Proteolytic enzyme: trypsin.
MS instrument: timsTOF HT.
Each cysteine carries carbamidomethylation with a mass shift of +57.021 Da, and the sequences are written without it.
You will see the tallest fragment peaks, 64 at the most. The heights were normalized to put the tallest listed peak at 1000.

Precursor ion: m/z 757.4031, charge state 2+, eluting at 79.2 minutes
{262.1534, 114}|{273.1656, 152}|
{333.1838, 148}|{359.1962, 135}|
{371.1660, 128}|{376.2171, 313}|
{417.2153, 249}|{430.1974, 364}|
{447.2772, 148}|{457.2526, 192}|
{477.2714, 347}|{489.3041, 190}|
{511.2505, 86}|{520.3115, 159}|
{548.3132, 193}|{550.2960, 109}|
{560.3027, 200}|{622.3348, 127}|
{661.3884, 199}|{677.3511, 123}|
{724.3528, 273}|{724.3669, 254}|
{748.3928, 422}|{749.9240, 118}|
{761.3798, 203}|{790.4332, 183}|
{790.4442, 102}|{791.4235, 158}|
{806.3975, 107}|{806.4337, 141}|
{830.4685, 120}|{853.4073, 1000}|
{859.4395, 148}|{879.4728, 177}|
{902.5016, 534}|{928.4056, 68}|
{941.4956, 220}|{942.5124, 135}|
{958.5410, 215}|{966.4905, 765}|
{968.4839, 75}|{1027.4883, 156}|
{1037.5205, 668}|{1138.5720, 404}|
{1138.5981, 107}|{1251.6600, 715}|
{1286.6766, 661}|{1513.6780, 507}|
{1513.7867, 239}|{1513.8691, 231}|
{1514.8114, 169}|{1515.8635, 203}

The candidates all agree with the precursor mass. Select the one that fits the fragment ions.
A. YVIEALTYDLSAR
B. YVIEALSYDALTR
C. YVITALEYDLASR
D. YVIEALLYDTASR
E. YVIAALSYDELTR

C.

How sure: almost certain
Matched peaks:
262.1534	y2
333.1838	y3
376.2171	b3
477.2714	b4
520.3115	a5
548.3132	b5
661.3884	b6
724.3669	y6
748.3928	precursor-H2O++
790.4332	b7
853.4073	y7
966.4905	y8
1037.5205	y9
1138.5720	y10
1251.6600	y11
1513.7867	precursor